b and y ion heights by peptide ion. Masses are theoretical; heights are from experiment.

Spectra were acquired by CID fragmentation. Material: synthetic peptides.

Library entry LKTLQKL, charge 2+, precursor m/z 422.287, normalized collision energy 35
602.387 : 1000 = y5
365.745 : 532 = y6²⁺
242.186 : 312 = b2
356.739 : 195 = b6²⁺
584.377 : 195 = b5
712.472 : 182 = b6
343.234 : 143 = b3
260.197 : 130 = y2
501.340 : 130 = y4
730.482 : 104 = y6
132.102 : 52 = y1
388.255 : 52 = y3
456.318 : 26 = b4
228.663 : 13 = b4²⁺
301.697 : 13 = y5²⁺

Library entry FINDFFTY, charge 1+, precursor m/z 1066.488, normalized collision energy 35
784.366 : 1000 = b6
885.414 : 960 = b7
637.298 : 460 = b5
490.230 : 240 = b4
806.336 : 100 = y6
375.203 : 50 = b3
692.293 : 40 = y5
577.266 : 30 = y4
430.197 : 20 = y3

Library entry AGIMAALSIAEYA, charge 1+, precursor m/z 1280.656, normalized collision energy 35
1191.608 : 1000 = b12
1028.544 : 607 = b11
899.502 : 247 = b10
828.465 : 225 = b9
715.381 : 112 = b8
628.349 : 101 = b7
515.265 : 34 = b6
766.398 : 34 = y7
908.472 : 34 = y9
444.228 : 22 = b5
566.282 : 22 = y5
837.435 : 22 = y8
1039.513 : 11 = y10
1209.618 : 11 = y12

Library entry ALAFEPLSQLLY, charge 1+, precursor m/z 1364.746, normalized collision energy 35
1183.672 : 1000 = b11
1070.588 : 760 = b10
833.477 : 350 = y7
957.504 : 230 = b9
742.413 : 80 = b7
829.445 : 60 = b8
962.519 : 50 = y8
1109.588 : 30 = y9
1180.625 : 30 = y10
532.277 : 20 = b5
408.249 : 10 = y3
629.329 : 10 = b6

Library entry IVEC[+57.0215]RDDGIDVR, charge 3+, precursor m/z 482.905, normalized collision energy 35
617.778 : 1000 = y10²⁺
587.264 : 290 = b10²⁺
274.187 : 220 = y2
213.160 : 150 = b2
667.312 : 140 = y11²⁺
553.256 : 110 = y9²⁺
473.208 : 50 = b8²⁺
389.214 : 40 = y3
444.698 : 30 = b7²⁺
559.320 : 30 = y5
342.202 : 20 = b3
529.750 : 20 = b9²⁺
674.347 : 20 = y6
658.334 : 10 = b5

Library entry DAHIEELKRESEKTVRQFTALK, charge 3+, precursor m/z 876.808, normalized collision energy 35
1241.656 : 1000 = b21²⁺
1185.114 : 839 = b20²⁺
1153.147 : 581 = y19²⁺
1096.605 : 484 = y18²⁺
833.923 : 387 = b14²⁺
1032.084 : 355 = y17²⁺
1063.626 : 322 = y9
783.400 : 290 = b13²⁺
846.973 : 258 = y14²⁺
967.563 : 226 = y16²⁺
596.364 : 194 = y10²⁺
704.401 : 194 = y12²⁺
324.130 : 161 = b3
719.352 : 161 = b12²⁺
808.384 : 161 = b7
768.923 : 129 = y13²⁺
961.508 : 129 = b16²⁺
1099.072 : 129 = b18²⁺
1149.595 : 129 = b19²⁺
1191.721 : 129 = y10
1221.622 : 129 = b10
566.257 : 97 = b5
695.299 : 97 = b6
911.021 : 97 = y15²⁺
962.578 : 97 = y8
1025.537 : 97 = b17²⁺
1092.580 : 97 = b9
1437.697 : 97 = b12
532.317 : 65 = y9²⁺
654.831 : 65 = b11²⁺
707.409 : 65 = y6
863.510 : 65 = y7
883.458 : 65 = b15²⁺
936.479 : 65 = b8
432.282 : 32 = y4
437.214 : 32 = b4
579.350 : 32 = y5
1320.763 : 32 = y11

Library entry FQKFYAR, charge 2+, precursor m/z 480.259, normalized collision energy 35
684.383 : 1000 = y5
556.288 : 650 = y4
276.134 : 360 = b2
409.219 : 200 = y3
342.695 : 110 = y5²⁺
551.298 : 80 = b4
406.724 : 50 = y6²⁺
175.119 : 40 = y1
404.229 : 40 = b3
246.156 : 30 = y2
785.398 : 20 = b6
812.441 : 20 = y6
714.361 : 10 = b5

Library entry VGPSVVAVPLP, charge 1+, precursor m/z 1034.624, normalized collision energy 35
709.424 : 1000 = b8
919.561 : 670 = b10
610.356 : 250 = b7
806.477 : 60 = b9
539.319 : 40 = b6
425.276 : 20 = y4
440.250 : 10 = b5
694.450 : 10 = y7

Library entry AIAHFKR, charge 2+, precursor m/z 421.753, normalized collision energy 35
329.693 : 1000 = y5²⁺
658.378 : 520 = y5
294.174 : 330 = y4²⁺
393.224 : 310 = b4
450.282 : 280 = y3
587.341 : 240 = y4
175.119 : 150 = y1
386.235 : 140 = y6²⁺
185.128 : 130 = b2
540.293 : 110 = b5
668.388 : 110 = b6
303.214 : 70 = y2
256.166 : 30 = b3

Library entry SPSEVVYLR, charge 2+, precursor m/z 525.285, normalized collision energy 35
550.335 : 1000 = y4
649.403 : 820 = y5
451.266 : 620 = y3
865.478 : 490 = y7
185.092 : 420 = b2
500.235 : 320 = b5
481.769 : 280 = y8²⁺
778.446 : 240 = y6
401.167 : 230 = b4
599.304 : 190 = b6
272.124 : 150 = b3
288.203 : 120 = y2
175.119 : 100 = y1
389.727 : 90 = y6²⁺
875.451 : 60 = b8
762.367 : 50 = b7
325.205 : 20 = y5²⁺
962.531 : 20 = y8

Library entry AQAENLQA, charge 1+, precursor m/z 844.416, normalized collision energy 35
627.310 : 1000 = b6
755.368 : 790 = b7
645.320 : 190 = y6
514.226 : 90 = b5
574.283 : 60 = y5
445.241 : 50 = y4
400.183 : 40 = b4
773.379 : 20 = y7

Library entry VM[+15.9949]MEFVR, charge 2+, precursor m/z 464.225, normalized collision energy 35
681.339 : 1000 = y5
247.111 : 200 = b2
414.691 : 200 = y6²⁺
550.298 : 140 = y4
421.256 : 80 = y3
828.374 : 60 = y6
378.152 : 40 = b3
175.119 : 30 = y1
274.187 : 30 = y2
507.194 : 30 = b4
753.331 : 30 = b6
654.263 : 20 = b5

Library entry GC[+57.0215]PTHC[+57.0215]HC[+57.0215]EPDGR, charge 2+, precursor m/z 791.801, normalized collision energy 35
683.275 : 1000 = y11²⁺
1351.461 : 410 = b11
1030.383 : 360 = y8
1139.382 : 280 = b9
232.140 : 250 = y2
870.352 : 240 = y7
733.293 : 210 = y6
713.249 : 150 = b6
584.225 : 140 = y9²⁺
1167.442 : 140 = y9
444.220 : 120 = y4
573.263 : 100 = y5
553.219 : 80 = b5
1010.339 : 70 = b8
1365.542 : 60 = y11
676.234 : 50 = b11²⁺
1268.490 : 30 = y10
850.308 : 20 = b7